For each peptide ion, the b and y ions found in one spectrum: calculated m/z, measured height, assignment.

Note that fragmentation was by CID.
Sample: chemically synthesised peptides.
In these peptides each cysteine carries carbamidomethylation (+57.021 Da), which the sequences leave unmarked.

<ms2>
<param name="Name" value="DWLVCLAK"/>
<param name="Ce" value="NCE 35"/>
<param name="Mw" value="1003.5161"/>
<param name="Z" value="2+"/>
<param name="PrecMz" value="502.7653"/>
<mz_values>703.417 590.333 302.114 415.198 491.265 858.418 514.266 787.381 218.150 331.234 445.252 147.113 674.297</mz_values>
<intensity_values>1000 590 570 340 260 70 60 40 20 20 20 10 10</intensity_values>
<ion>"y6" "y5" "b2" "b3" "y4" "b7" "b4" "b6" "y2" "y3" "y7²⁺" "y1" "b5"</ion>
</ms2>

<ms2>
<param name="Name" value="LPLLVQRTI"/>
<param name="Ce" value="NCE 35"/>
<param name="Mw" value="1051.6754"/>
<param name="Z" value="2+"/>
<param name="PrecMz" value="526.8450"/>
<mz_values>517.309 461.298 470.303 616.378 921.588 211.144 729.462 842.546 324.228 389.251 421.777 437.312 939.599 233.150 410.774 664.439 820.540 536.381</mz_values>
<intensity_values>1000 570 430 130 120 80 80 70 60 50 40 40 40 30 30 30 30 20</intensity_values>
<ion>"y4" "b8²⁺" "y8²⁺" "y5" "b8" "b2" "y6" "y7" "b3" "y3" "y7²⁺" "b4" "y8" "y2" "b7²⁺" "b6" "b7" "b5"</ion>
</ms2>

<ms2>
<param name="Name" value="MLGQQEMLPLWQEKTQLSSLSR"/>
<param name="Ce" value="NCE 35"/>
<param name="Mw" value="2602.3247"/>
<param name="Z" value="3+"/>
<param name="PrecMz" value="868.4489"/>
<mz_values>836.954 1180.107 1023.538 1087.567 959.017 893.497 731.886 931.438 1171.598 818.354 662.383 687.313 1236.649 549.299 558.270 790.442 856.929 891.489 1151.597 638.846 788.428 1019.584 430.212 971.482 1028.490 1327.654 510.296 574.817 907.452 1071.540 1141.574 1148.627 1215.114 1276.686 462.267 1115.056</mz_values>
<intensity_values>1000 800 610 580 490 360 110 100 90 80 70 60 60 50 50 50 50 50 50 40 40 40 30 30 30 30 20 20 20 20 20 20 20 20 10 10</intensity_values>
<ion>"y14²⁺" "y20²⁺" "y17²⁺" "y18²⁺" "y16²⁺" "y15²⁺" "y12²⁺" "b8" "b20²⁺" "b7" "y6" "b6" "y21²⁺" "y5" "b5" "y7" "b14²⁺" "y8" "y19²⁺" "y11²⁺" "y13²⁺" "y9" "b4" "b16²⁺" "b9" "b11" "y9²⁺" "y10²⁺" "b15²⁺" "b18²⁺" "b10" "y10" "b21²⁺" "y11" "y4" "b19²⁺"</ion>
</ms2>

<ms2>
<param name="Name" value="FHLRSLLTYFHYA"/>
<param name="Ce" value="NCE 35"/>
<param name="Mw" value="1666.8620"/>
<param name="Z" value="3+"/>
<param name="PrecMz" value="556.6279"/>
<mz_values>692.375 708.383 434.264 801.357 700.309 484.787 377.722 537.246 285.135 566.319 253.118 754.436 867.520 635.833 639.853 457.724 760.904 914.441 401.182 514.266 1278.699 350.658 390.177 398.219 641.352 277.664 199.613 269.126 968.568 1131.631 321.180</mz_values>
<intensity_values>1000 570 470 290 270 250 230 220 200 190 110 110 100 90 90 80 70 70 60 60 60 50 50 40 40 30 20 20 20 20 10</intensity_values>
<ion>"y11²⁺" "b11²⁺" "b7²⁺" "y6" "y5" "b8²⁺" "b6²⁺" "y4" "b2" "b9²⁺" "y2" "b6" "b7" "y10²⁺" "b10²⁺" "y7²⁺" "y12²⁺" "y7" "y6²⁺" "y8²⁺" "b10" "y5²⁺" "y3" "b3" "b5" "b4²⁺" "b3²⁺" "y4²⁺" "b8" "b9" "b5²⁺"</ion>
</ms2>